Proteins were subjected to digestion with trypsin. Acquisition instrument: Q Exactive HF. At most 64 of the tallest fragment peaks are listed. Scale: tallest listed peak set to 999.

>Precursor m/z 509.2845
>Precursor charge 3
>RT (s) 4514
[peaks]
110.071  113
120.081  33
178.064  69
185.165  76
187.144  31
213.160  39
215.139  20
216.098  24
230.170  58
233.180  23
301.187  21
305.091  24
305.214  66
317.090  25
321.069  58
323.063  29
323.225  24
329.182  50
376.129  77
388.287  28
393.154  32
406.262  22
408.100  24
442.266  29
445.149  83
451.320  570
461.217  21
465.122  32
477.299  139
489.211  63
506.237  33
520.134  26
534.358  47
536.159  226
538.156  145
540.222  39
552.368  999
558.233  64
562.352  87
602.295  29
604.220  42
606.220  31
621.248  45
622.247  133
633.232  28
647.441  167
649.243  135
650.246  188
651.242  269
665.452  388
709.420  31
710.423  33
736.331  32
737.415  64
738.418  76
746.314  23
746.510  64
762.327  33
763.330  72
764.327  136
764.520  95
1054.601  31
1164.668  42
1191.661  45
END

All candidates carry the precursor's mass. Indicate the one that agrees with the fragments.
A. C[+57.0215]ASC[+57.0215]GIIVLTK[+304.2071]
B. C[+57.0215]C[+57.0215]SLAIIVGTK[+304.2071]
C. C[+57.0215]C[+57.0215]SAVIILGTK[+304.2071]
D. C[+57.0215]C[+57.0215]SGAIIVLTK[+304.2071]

D
Matched b and y ion counts: 7 for A, 4 for B, 4 for C and 10 for D.

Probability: 99%
Peak annotations: 185.165 (int(IV-CO)), 187.144 (int(LT-CO)), 213.160 (int(IV)), 215.139 (int(LT)), 216.098 (int(SGA)), 305.091 (int(C[+57.0215]SG)), 305.214 (intact tag), 321.069 (b2), 329.182 (int(SGAI)), 376.129 (int(C[+57.0215]SGA)), 408.100 (b3), 451.320 (y1), 465.122 (b4), 534.358 (y2-H2O), 536.159 (b5), 552.368 (y2), 621.248 (a6), 647.441 (y3-H2O), 649.243 (b6), 665.452 (y3), 746.510 (y4-H2O), 762.327 (b7), 764.520 (y4)